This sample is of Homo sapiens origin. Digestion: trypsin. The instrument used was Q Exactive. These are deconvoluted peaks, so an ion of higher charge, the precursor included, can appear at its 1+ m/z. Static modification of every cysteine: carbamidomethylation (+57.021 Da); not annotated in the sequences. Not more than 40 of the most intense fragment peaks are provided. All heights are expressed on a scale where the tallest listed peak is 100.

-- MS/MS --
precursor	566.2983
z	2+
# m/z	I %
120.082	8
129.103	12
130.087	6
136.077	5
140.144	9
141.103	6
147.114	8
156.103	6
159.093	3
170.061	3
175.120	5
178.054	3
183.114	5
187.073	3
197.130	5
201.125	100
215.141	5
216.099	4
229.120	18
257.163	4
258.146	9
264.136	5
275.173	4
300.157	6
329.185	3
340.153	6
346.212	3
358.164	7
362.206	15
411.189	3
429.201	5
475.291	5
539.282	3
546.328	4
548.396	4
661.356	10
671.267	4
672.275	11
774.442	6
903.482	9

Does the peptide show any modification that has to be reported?
Nope.

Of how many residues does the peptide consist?
Residues: 10.

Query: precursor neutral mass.
The m/z less the proton mass (1.00728), all multiplied by 2, is 1130.582 Da.

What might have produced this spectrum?
DIEIDALSQK (0.99)

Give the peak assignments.
y1 +K at 147.114 | y2 +Q at 275.173 | y3 +S at 362.206 | y4 +L at 475.291 | y5 +A at 546.328 | y6 +D at 661.356 | y7 +I at 774.442 | y8 +E at 903.482 | b2 +DI at 229.120 | b3 +E at 358.164 | y1-H2O at 129.103 | y1-NH3 at 130.087 | y2-H2O at 257.163 | y2-NH3 at 258.146 | b3-H2O at 340.153 | a2 at 201.125 | internal DA at 187.073 | internal SQ at 216.099 | internal IDA at 300.157 | internal LSQ at 329.185 | internal EIDA at 429.201

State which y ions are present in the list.
y1, y2, y3, y4, y5, y6, y7 and y8.

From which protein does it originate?
Thyroid receptor-interacting protein 11 (TRIP11, Q15643), residues 1170 to 1179.

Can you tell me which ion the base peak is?
You are looking at a2 at m/z 201.125, which corresponds to the first 2 residues (DI), charge 1+, minus CO.